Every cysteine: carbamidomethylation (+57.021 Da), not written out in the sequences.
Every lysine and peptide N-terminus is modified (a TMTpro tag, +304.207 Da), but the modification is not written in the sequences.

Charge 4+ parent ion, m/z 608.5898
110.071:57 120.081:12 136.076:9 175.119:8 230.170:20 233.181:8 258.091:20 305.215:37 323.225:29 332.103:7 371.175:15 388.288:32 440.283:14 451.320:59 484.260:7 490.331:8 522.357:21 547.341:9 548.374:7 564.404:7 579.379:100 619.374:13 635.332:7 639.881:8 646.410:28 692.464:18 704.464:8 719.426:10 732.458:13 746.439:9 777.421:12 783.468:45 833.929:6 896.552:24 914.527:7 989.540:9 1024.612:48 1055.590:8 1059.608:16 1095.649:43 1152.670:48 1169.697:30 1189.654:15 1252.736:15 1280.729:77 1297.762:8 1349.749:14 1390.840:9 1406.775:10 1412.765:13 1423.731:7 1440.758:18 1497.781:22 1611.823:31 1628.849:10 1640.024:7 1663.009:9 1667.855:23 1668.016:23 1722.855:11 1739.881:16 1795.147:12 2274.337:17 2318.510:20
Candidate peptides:
1. EIVHIQAGQCGNQIGAK	uncertain
2. EIVHLQAGQCGNQIGAK	uncertain
Leucine and isoleucine cannot be told apart here.
Peak assignments, taking the likeliest candidate: {"110.07": "H immonium", "305.22": "whole tag", "332.10": "int. CGN", "451.32": "y1", "522.36": "y2", "547.34": "b2", "579.38": "y3", "646.41": "b3", "692.46": "y4", "783.47": "b4", "896.55": "b5", "1024.61": "b6", "1095.65": "b7", "1152.67": "b8", "1252.74": "a9", "1280.73": "b9", "1412.77": "a10", "1423.73": "b10-NH3", "1440.76": "b10", "1497.78": "b11", "1611.82": "b12", "1722.86": "b13-NH3", "1739.88": "b13"}

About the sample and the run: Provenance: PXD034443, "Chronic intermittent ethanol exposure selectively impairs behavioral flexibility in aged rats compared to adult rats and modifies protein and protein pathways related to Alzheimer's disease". Taxonomy: Rattus norvegicus. Experimental condition: material: hippocampus; time: young adult (8 weeks old at start); tmt mix: ethanol gavage and water gavage rats; fraction: 7. Proteolysis was carried out with trypsin. Data were collected on Q Exactive HF.